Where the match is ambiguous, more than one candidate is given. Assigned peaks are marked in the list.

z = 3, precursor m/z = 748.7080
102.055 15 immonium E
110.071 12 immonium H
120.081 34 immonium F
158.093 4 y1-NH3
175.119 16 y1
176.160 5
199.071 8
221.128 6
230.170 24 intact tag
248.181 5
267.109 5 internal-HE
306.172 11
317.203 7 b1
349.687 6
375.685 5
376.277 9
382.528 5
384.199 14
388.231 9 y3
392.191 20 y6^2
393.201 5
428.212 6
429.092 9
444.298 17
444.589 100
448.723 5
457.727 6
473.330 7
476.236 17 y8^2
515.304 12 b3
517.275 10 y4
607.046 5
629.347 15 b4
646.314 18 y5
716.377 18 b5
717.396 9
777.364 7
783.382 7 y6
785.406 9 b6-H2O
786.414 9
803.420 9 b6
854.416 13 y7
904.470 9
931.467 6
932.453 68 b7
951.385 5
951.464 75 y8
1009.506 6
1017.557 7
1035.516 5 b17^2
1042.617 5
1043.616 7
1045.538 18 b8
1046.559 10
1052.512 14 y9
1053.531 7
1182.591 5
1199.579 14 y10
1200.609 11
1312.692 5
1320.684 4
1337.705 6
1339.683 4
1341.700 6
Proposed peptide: (+229.16)-SPTNSSEIFTPAHEENVR
Est. probability: 99%
Calculated monoisotopic mass: 2243.1021 Da
Intensity explained: 56%
Backbone bonds with an ion: 15 of 17

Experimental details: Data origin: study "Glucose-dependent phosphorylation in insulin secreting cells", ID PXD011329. Taxon: Rattus norvegicus. The protease used was trypsin. Instrument for these spectra: LTQ Orbitrap Elite.